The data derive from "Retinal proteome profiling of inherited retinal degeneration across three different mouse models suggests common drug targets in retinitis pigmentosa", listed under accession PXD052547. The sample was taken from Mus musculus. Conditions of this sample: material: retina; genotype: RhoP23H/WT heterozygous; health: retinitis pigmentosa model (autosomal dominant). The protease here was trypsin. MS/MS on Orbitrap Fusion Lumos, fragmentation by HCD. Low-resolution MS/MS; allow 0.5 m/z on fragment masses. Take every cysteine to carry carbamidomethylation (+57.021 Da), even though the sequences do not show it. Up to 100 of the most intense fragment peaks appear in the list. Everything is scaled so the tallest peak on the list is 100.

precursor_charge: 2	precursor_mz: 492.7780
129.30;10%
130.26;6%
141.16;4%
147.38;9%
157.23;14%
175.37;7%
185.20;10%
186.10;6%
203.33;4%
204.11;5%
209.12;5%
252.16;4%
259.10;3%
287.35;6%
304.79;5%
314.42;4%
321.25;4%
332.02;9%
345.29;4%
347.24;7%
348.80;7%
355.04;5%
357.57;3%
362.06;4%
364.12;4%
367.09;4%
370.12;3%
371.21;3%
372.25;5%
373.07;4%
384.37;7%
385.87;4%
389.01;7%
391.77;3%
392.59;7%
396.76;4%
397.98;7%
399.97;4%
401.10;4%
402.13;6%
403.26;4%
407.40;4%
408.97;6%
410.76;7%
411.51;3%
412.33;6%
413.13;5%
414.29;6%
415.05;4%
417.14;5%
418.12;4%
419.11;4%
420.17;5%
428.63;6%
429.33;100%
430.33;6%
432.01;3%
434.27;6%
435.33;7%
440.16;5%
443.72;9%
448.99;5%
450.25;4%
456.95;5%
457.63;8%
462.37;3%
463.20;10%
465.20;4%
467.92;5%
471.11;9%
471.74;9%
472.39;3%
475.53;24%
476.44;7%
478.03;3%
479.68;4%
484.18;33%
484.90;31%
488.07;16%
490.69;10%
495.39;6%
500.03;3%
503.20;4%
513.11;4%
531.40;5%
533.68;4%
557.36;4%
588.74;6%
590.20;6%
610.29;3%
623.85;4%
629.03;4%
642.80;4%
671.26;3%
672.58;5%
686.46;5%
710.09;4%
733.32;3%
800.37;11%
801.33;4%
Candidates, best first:
* ALENGKPQK 0.99
Modified residues: none; Molecular formula: C42H73N13O14; Calculated mass: 983.5400 Da; Share of listed intensity explained: 13%; Organism: Mus musculus; Measured neutral mass: 983.541 Da; Residues the ladder does not order: A1-L2, E3-N4, G5-K6, P7-Q8
Marked peaks: y1 at 147.38; y3 at 372.25; y5 at 557.36; y7 at 800.37; b2 at 185.20; a2 at 157.23; prec-H2O^2+ at 484.18; y7 isotope at 801.33